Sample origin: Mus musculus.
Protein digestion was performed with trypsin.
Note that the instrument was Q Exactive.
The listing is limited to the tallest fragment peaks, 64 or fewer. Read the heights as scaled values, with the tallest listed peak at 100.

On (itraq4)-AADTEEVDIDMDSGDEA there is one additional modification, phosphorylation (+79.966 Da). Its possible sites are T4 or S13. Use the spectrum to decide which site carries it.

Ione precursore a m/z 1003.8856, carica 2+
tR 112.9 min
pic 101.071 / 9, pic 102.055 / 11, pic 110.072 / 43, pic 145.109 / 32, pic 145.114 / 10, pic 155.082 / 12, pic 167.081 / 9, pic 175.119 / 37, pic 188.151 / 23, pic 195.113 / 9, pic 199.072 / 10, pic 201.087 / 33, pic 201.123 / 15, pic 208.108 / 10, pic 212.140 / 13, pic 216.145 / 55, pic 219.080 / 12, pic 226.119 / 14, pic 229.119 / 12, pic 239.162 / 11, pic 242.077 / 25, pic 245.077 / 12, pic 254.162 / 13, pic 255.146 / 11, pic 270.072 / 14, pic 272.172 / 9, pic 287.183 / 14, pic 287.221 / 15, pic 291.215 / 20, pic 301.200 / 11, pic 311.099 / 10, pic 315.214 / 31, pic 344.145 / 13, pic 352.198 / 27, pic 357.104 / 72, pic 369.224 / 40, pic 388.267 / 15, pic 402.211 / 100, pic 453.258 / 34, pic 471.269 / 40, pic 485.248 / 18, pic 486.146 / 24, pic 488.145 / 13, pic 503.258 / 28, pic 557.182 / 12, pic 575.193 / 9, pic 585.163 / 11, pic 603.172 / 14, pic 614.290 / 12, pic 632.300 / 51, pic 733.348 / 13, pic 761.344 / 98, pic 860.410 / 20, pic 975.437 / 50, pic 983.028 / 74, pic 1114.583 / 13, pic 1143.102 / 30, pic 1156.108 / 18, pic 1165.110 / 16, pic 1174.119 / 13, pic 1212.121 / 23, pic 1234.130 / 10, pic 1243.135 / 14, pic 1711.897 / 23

Checked against b_5 at 632.300, b_6 at 761.344 and b_8 at 975.437: S13 fits, no fit for T4. The site is S13, that is, (itraq4)-AADTEEVDIDMDS(ph)GDEA.

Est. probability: 99%
Peaks accounted for:
402.211,b_3
761.344,b_6
216.145,b_1
632.300,b_5
975.437,b_8
201.087,y_2-H2O
145.109,cleaved tag
503.258,b_4
188.151,a_1
860.410,b_7
485.248,b_4-H2O
287.183,b_2
733.348,a_6
344.145,EVD internal
614.290,b_5-H2O
102.055,imm. E
575.193,y_6-H3PO4